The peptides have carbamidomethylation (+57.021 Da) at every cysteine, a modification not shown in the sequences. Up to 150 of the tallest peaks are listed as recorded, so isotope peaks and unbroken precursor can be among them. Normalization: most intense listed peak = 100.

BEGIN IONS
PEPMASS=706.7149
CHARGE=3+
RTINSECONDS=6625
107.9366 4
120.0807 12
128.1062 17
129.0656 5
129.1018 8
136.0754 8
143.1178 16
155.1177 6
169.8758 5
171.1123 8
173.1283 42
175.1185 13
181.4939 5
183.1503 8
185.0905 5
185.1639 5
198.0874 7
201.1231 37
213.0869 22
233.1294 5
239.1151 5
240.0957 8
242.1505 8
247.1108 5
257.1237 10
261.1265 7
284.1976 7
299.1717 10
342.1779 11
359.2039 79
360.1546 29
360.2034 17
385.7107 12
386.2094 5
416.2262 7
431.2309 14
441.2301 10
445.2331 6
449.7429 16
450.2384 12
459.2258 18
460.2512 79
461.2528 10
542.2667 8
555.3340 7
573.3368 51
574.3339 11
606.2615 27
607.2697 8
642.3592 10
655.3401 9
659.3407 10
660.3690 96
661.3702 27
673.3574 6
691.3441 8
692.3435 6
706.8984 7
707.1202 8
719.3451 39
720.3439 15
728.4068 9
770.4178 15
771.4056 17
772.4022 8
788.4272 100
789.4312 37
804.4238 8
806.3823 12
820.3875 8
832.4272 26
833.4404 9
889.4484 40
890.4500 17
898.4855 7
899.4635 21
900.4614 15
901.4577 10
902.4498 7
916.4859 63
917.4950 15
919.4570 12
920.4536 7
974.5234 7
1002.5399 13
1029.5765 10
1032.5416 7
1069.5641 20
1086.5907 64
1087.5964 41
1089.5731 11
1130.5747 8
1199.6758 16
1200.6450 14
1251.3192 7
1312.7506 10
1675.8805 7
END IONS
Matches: {"VTPDFVM[Oxidation]LLGLQQSLTPSR": "near certain"}
Elemental formula: C94H156N24O29S; Monoisotopic mass: 2117.1191 Da; Mass error: +1.8 ppm; Explained intensity: 77%; Bonds covered: 13 of 18; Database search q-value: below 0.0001; Residues whose order the peaks leave open: V1-T2, P3-V6, P17-S18
Fragment annotation:
mz,ion
788.4272,y7
660.3690,y6
460.2512,y4
359.2039,y3
1086.5907,y10
916.4859,y8
573.3368,y5
173.1283,a2
1087.5964,y10 M+1
719.3451,PDFVM[Oxidation]L internal
201.1231,b2
789.4312,y7 M+1
360.1546,PDF internal
606.2615,PDFVM[Oxidation] internal
661.3702,y6 M+1
213.0869,PD internal
899.4635,y8-NH3
1069.5641,y10-NH3
459.2258,PDFV internal
771.4056,y7-NH3
143.1178,LG-CO internal
1199.6758,y11
449.7429,y8-H2O++
720.3439,PDFVM[Oxidation]L internal M+1
917.4950,y8 M+1
900.4614,y8-NH3 M+1
770.4178,y7-H2O
431.2309,M[Oxidation]LLG internal
175.1185,y1
919.4570,b8
120.0807,F immonium
450.2384,y8-NH3++
806.3823,b7
385.7107,y7-H2O++
1089.5731,b10
342.1779,y3-NH3
1029.5765,y9
257.1237,QQ internal
299.1717,GLQ internal
642.3592,y6-H2O
659.3407,b6
461.2528,y4 M+1
1312.7506,y12
901.4577,y8-NH3 M+2
242.1505,LQ internal
772.4022,y7-NH3 M+1
607.2697,PDFVM[Oxidation] internal M+1
171.1123,LG internal
542.2667,b5-H2O
1032.5416,b9
920.4536,b8 M+1
284.1976,LLG internal
261.1265,M[Oxidation]L internal
898.4855,y8-H2O
386.2094,y7-H2O++ M+1
247.1108,VM[Oxidation] internal
185.0905,PS internal

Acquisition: Organism of origin: Lathyrus oleraceus. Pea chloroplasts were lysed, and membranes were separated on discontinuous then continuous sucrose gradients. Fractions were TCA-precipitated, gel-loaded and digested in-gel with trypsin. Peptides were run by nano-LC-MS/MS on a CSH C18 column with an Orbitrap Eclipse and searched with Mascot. Recorded for this sample: material: chloroplast membrane fraction; extract: sucrose gradient membrane fraction, in-gel tryptic digest. Protein digestion was performed with trypsin. Measurements were performed with Orbitrap Eclipse as the instrument.